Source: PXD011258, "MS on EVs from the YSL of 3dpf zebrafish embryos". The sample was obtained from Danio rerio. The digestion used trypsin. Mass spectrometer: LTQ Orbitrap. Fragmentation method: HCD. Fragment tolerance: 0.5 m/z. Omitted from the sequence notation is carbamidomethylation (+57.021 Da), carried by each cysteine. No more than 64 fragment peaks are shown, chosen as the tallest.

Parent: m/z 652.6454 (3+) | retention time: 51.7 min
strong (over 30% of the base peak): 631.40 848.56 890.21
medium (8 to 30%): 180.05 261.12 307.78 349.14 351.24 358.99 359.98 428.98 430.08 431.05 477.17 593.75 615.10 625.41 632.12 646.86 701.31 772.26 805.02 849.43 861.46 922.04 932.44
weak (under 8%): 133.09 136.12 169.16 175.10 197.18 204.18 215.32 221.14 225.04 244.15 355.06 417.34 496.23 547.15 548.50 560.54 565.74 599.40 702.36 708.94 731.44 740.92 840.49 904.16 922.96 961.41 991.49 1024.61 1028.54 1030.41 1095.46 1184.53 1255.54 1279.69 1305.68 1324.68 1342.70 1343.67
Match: LM(+15.99)SFRPIYCASHQSSR
Match confidence: 99%
Mods: oxidation on M2 | Explained intensity: 46% | Bond coverage: 12 of 15 | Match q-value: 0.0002 | Protein match: Crystallin, beta A1, like 1 (cryba1l1, A0A8M1N5I8) | Protein's organism: Danio rerio | Order not fixed by the main ion series: F4-R5, P6-I7
Labelled peaks: 175.10 -> y1; 349.14 -> y3; 477.17 -> y4; 307.78 -> y5 2+; 701.31 -> y6; 351.24 -> y6 2+; 772.26 -> y7; 932.44 -> y8; 1095.46 -> y9; 548.50 -> y9 2+; 1305.68 -> y11; 805.02 -> y13 2+; 848.56 -> y14 2+; 922.04 -> y15 2+; 615.10 -> y15 3+; 261.12 -> b2; 861.46 -> b7; 431.05 -> b7 2+; 1024.61 -> b8; 1184.53 -> b9; 1255.54 -> b10; 1342.70 -> b11; 244.15 -> y2-H2O; 1324.68 -> b11-H2O; 646.86 -> parent-H2O 3+; 136.12 -> imm. Y; 702.36 -> y6 iso1; 1343.67 -> b11 iso1